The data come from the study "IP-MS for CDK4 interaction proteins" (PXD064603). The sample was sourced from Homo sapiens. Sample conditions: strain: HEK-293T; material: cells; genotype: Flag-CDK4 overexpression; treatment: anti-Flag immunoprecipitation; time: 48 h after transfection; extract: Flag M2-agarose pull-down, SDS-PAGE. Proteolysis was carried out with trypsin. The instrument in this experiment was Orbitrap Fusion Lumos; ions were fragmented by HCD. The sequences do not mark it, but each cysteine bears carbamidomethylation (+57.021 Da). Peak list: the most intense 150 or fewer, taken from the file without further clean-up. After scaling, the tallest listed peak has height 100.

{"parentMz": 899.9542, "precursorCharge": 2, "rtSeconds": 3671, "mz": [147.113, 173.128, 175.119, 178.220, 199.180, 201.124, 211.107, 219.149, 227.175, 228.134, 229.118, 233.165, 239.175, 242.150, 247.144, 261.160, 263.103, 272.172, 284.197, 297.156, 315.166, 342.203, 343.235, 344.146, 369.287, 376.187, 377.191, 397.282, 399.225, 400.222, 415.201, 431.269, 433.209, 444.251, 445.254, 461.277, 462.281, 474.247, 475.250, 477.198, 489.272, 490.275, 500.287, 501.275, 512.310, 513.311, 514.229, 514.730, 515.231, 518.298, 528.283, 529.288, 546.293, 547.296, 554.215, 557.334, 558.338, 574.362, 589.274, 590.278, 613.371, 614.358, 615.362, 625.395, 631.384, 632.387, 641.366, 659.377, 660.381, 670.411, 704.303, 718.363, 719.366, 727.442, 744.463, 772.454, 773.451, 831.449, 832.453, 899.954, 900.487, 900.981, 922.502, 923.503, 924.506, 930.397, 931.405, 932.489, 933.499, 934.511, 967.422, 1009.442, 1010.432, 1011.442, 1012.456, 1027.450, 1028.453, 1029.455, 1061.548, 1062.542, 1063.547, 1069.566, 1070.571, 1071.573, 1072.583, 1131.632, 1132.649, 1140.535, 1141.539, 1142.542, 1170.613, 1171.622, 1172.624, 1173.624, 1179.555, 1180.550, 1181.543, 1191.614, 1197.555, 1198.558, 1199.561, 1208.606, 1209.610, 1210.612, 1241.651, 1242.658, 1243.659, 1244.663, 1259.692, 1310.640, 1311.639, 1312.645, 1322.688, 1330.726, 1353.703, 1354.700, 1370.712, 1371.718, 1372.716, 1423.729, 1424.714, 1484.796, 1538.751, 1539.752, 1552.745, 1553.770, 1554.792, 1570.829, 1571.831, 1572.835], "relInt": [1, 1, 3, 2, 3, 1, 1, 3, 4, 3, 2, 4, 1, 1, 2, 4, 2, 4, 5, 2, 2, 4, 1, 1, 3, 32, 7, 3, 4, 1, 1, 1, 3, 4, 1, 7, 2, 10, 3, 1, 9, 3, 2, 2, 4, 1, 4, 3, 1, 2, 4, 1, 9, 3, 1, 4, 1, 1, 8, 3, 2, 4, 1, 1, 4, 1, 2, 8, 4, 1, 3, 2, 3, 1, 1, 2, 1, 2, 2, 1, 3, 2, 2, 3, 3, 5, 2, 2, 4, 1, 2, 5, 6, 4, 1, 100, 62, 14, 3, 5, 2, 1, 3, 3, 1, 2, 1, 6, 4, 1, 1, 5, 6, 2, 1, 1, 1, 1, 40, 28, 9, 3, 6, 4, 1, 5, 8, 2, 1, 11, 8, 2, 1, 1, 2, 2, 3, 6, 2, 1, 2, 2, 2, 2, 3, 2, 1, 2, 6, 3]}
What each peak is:
* 175.119 = y1 +R
* 272.172 = y2 +P
* 474.247 = y3 +W[Oxidation]
* 589.274 = y4 +D
* 704.303 = y5 +D
* 930.397 = y7 +PE
* 1027.450 = y8 +P
* 514.229 = y8(2+)
* 1140.535 = y9 +L
* 1197.555 = y10 +G
* 1310.640 = y11 +I
* 1423.729 = y12 +L
* 1538.751 = y13 +D
* 261.160 = b2 +IF
* 376.187 = b3 +D
* 489.272 = b4 +L
* 659.377 = b6 +IG
* 772.454 = b7 +L
* 1009.442 = y8-H2O
* 1010.432 = y8-NH3
* 1179.555 = y10-H2O
* 641.366 = b6-H2O
* 233.165 = a2
* 461.277 = a4
* 631.384 = a6
* 744.463 = a7
* 899.954 = precursor(2+)
* 199.180 = LI-CO internal
* 201.124 = DL-CO internal
* 227.175 = LI internal
* 229.118 = DL internal
* 263.103 = FD internal
* 284.197 = LIG internal
* 342.203 = DLI internal
* 397.282 = LIGL internal
* 399.225 = DLIG internal
* 377.191 = b3 M+1
* 462.281 = a4 M+1
* 475.250 = y3 M+1
* 490.275 = b4 M+1
* 514.730 = y8(2+) M+1
* 515.231 = y8(2+) M+2
* 590.278 = y4 M+1
* 632.387 = a6 M+1
* 660.381 = b6 M+1
* 773.451 = b7 M+1
* 931.405 = y7 M+1
* 1011.442 = y8-NH3 M+1
* 1028.453 = y8 M+1
* 1029.455 = y8 M+2
* 1141.539 = y9 M+1
* 1142.542 = y9 M+2
* 1180.550 = y10-H2O M+1
* 1181.543 = y10-H2O M+2
* 1198.558 = y10 M+1
* 1199.561 = y10 M+2
* 1311.639 = y11 M+1
* 1312.645 = y11 M+2
* 1539.752 = y13 M+1
Ranking:
* IFDLIGLPPEDDW[Oxidation]PR (prob. 0.90)
PTMs: oxidation on W13; Molecular formula: C84H123N19O25; Calculated monoisotopic mass: 1797.8938 Da; Precursor mass error: +0.1 ppm; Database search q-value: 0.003; Source protein: Cyclin-dependent kinase 4 (CDK4, P11802); Precursor neutral mass: 1797.894 Da; Order taken from the database: I1-F2, P9-E10